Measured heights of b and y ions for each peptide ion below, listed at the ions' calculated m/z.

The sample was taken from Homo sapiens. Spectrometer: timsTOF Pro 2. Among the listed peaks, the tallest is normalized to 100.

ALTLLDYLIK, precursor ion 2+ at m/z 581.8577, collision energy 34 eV
    373.28 : 42 y3
    536.34 : 29 y4
    651.37 : 99 y5
    764.46 : 65 y6
    877.54 : 59 y7
    978.59 : 100 y8

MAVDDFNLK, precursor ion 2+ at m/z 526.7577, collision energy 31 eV
    147.11 : 3 y1
    302.15 : 28 b3
    374.24 : 22 y3
    417.18 : 30 b4
    521.31 : 45 y4
    532.21 : 39 b5
    636.34 : 34 y5
    679.28 : 29 b6
    751.36 : 100 y6
    793.32 : 25 b7
    850.43 : 96 y7
    921.47 : 37 y8

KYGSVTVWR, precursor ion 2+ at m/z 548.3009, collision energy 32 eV
    292.17 : 16 b2
    361.20 : 32 y2
    535.29 : 22 b5
    561.31 : 17 y4
    735.40 : 14 b7
    747.41 : 19 y6
    804.44 : 100 y7
    921.48 : 18 b8
    967.50 : 23 y8

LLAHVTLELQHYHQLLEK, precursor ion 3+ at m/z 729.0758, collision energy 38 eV
    276.16 : 29 y2
    389.24 : 24 y3
    435.27 : 45 b4
    465.76 : 45 y7^2+
    502.32 : 19 y4
    534.29 : 29 y8^2+
    534.34 : 7 b5
    598.31 : 34 y9^2+
    628.36 : 54 b11^2+
    630.38 : 24 y5
    635.39 : 28 b6
    654.86 : 38 y10^2+
    709.89 : 35 b12^2+
    748.47 : 7 b7
    767.44 : 57 y6
    775.92 : 36 y12^2+
    778.42 : 26 b13^2+
    826.44 : 35 y13^2+
    842.45 : 74 b14^2+
    875.98 : 35 y14^2+
    877.51 : 44 b8
    898.99 : 47 b15^2+
    930.50 : 25 y7
    944.51 : 24 y15^2+
    955.54 : 100 b16^2+
    980.03 : 40 y16^2+
    990.60 : 19 b9
    1020.06 : 42 b17^2+
    1036.57 : 23 y17^2+
    1067.56 : 23 y8
    1118.66 : 19 b10
    1195.62 : 8 y9
    1255.72 : 10 b11
    1437.75 : 10 y11

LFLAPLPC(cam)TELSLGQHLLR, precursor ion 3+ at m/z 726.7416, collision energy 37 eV
    261.16 : 75 b2
    288.20 : 40 y2
    374.24 : 28 b3
    401.29 : 51 y3
    445.28 : 49 b4
    538.35 : 44 y4
    655.42 : 28 b6
    713.88 : 45 y12^2+
    723.43 : 41 y6
    762.40 : 100 y13^2+
    818.95 : 39 y14^2+
    836.51 : 25 y7
    867.47 : 43 y15^2+
    902.99 : 27 y16^2+
    923.54 : 24 y8
    959.53 : 33 y17^2+
    1036.63 : 21 y9
    1142.59 : 15 b10
    1165.67 : 31 y10
    1266.72 : 33 y11
    1523.80 : 11 y13

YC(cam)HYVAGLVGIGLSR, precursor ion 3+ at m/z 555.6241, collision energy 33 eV
    262.15 : 12 y2
    324.10 : 9 b2
    375.24 : 10 y3
    432.26 : 12 y4
    461.16 : 46 b3
    545.34 : 16 y5
    602.36 : 14 y6
    602.86 : 2 y12^2+
    624.22 : 19 b4
    701.43 : 8 y7
    723.29 : 50 b5
    794.33 : 38 b6
    851.35 : 100 b7
    871.54 : 21 y9
    942.57 : 9 y10
    964.43 : 40 b8
    1041.64 : 13 y11
    1063.50 : 7 b9
    1120.52 : 29 b10

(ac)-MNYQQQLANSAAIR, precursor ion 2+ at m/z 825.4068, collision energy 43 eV
    288.10 : 88 b2
    288.20 : 41 y2
    430.28 : 89 y4
    517.31 : 62 y5
    631.35 : 28 y6
    702.39 : 40 y7
    707.28 : 100 b5
    815.47 : 36 y8
    835.34 : 48 b6
    943.53 : 20 y9
    1071.59 : 48 y10
    1291.57 : 40 b11

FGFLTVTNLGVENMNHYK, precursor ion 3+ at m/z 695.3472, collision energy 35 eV
    205.10 : 49 b2
    352.17 : 60 b3
    447.24 : 51 y3
    465.25 : 29 b4
    561.28 : 37 y4
    566.30 : 34 b5
    602.79 : 21 y10^2+
    659.81 : 35 y11^2+
    665.37 : 19 b6
    692.32 : 15 y5
    710.34 : 24 y12^2+
    759.87 : 65 y13^2+
    766.41 : 34 b7
    806.36 : 16 y6
    810.40 : 100 y14^2+
    866.94 : 62 y15^2+
    880.46 : 35 b8
    935.40 : 48 y7
    940.47 : 50 y16^2+
    968.98 : 53 y17^2+
    969.46 : 27 b17^2+
    1034.47 : 10 y8
    1050.56 : 19 b10
    1091.49 : 69 y9
    1204.58 : 6 y10
    1318.62 : 17 y11
    1419.67 : 19 y12
    1518.74 : 28 y13

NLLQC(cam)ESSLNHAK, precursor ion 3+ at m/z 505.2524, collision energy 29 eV
    291.67 : 61 y5^2+
    469.25 : 65 y4
    523.24 : 34 y9^2+
    582.34 : 79 y5
    587.27 : 47 y10^2+
    643.81 : 100 y11^2+

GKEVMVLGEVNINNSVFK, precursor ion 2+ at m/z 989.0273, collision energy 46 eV
    315.17 : 66 b3
    480.28 : 52 y4
    644.34 : 59 b6
    708.37 : 100 y6
    757.43 : 72 b7
    943.49 : 46 b9
    1220.63 : 69 y11
    1333.71 : 56 y12
    1432.78 : 25 y13

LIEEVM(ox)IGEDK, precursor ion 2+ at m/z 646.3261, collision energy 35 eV
    262.14 : 67 y2
    448.20 : 44 y4
    485.26 : 51 b4
    561.29 : 58 y5
    584.33 : 44 b5
    708.32 : 32 y6
    731.36 : 38 b6
    807.39 : 70 y7
    936.43 : 36 y8
    1065.48 : 100 y9
    1178.56 : 54 y10

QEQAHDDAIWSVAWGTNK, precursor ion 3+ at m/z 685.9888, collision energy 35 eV
    419.22 : 39 y4
    448.18 : 60 b8^2+
    457.20 : 25 b4
    504.72 : 52 b9^2+
    524.76 : 43 y9^2+
    594.26 : 24 b5
    605.30 : 45 y5
    641.28 : 51 b11^2+
    674.34 : 34 y12^2+
    676.34 : 100 y6
    775.41 : 72 y7
    824.32 : 24 b7
    847.88 : 43 b15^2+
    862.44 : 51 y8
    895.35 : 30 b8
    1008.44 : 57 b9
    1048.52 : 25 y9
    1161.61 : 11 y10
    1281.55 : 27 b11
    1347.67 : 20 y12